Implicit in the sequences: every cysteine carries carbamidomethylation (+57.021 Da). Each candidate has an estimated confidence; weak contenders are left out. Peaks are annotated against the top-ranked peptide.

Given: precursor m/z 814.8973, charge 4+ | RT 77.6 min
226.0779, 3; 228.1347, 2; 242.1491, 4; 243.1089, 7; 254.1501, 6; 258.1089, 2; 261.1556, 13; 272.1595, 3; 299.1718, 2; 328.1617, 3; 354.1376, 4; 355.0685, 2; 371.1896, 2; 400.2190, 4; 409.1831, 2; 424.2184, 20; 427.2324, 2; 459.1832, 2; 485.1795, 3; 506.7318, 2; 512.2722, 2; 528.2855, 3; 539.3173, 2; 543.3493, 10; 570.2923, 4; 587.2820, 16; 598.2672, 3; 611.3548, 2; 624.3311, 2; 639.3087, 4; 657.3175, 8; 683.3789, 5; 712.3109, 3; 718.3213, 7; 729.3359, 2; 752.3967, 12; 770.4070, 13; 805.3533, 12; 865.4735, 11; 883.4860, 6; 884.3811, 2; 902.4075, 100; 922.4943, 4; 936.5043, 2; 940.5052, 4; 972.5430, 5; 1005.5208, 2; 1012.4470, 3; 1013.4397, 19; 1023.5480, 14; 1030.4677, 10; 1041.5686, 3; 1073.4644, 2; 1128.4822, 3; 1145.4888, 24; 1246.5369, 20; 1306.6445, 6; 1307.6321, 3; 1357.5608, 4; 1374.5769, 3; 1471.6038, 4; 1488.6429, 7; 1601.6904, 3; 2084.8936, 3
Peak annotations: 261.1556: y3 +GGK, 424.2184: y4 +Y, 587.2820: y5 +Y, 718.3213: y6 +M, 805.3533: y7 +S, 902.4075: y8 +P, 1030.4677: y9 +Q, 1145.4888: y10 +D, 1246.5369: y11 +T, 1488.6429: y13 +NQ, 272.1595: b3 +TVA, 400.2190: b4 +Q, 657.3175: b6 +QE, 770.4070: b7 +L, 883.4860: b8 +L, 940.5052: b9 +G, 1041.5686: b10 +T, 1012.4470: y9-18, 1013.4397: y9-17, 506.7318: y9-18^2, 1357.5608: y12-17, 1471.6038: y13-17, 2084.8936: y19-18, 254.1501: b3-18, 639.3087: b6-18, 752.3967: b7-18, 865.4735: b8-18, 922.4943: b9-18, 1023.5480: b10-18, 228.1347: internal LN, 242.1491: internal LQ, 243.1089: internal NQ, 258.1089: internal QE, 299.1718: internal VAQ, 328.1617: internal AQQ, 371.1896: internal QEL, 427.2324: internal VAQQ, 459.1832: internal NQTD
Leading candidate: TVAQQELLGTLQGQGMLNQTDQPSMYYGGK
Certainty: 99%
Alternatives: n/a
Modified residues: none
Error: +1.9 ppm
Share of listed intensity explained: 82%
Cleavages seen: 17 of 29
Taxon: Sordaria macrospora
Observed mass: 3255.560 Da
Residues the ladder does not order: T1-A3, Q5-E6, L11-L17, N18-Q19, G28-K30

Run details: The biological material was derived from Sordaria macrospora. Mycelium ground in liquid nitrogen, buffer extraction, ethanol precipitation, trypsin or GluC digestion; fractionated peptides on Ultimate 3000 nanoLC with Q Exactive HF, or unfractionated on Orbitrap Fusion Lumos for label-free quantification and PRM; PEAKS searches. Sample conditions: strain: R19027 (wild type); genotype: wild type; genome: PRJNA391581; material: mycelium; time: 7 days; medium: BMM liquid medium; method: trypsin digestion, pH 8. Protein cleavage by trypsin.